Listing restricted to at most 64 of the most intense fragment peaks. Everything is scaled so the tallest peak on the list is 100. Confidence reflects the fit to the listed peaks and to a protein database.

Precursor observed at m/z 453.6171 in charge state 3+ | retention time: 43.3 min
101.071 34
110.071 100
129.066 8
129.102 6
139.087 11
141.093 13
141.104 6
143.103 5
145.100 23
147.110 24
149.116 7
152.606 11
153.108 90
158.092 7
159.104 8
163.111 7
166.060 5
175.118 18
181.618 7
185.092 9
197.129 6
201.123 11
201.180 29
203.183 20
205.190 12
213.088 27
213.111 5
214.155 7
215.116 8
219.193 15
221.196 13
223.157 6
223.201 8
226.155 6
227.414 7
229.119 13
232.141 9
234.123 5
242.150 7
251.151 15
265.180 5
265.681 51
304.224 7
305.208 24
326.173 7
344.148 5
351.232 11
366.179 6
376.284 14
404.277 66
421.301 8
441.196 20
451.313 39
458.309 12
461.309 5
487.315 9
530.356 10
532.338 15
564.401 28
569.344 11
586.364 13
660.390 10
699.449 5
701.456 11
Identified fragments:
175.118  y1
232.141  y2
458.309  y4
586.364  y5
699.449  y6
404.277  b1
532.338  b2
660.390  b3
158.092  y1-NH3
215.116  y2-NH3
569.344  y5-NH3
376.284  a1
101.071  Q immonium
Leading candidate: [iTRAQ8plex]-VQQIQLLGR
Conf.: secure
Mass error: -3.9 ppm; Share of listed intensity explained: 22%; Observed mass: 1357.829 Da; Order taken from the database: none

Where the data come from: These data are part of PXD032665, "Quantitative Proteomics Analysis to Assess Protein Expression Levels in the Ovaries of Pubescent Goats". The biological material was derived from Capra hircus. The digest was prepared with trypsin. Instrument: Q Exactive HF.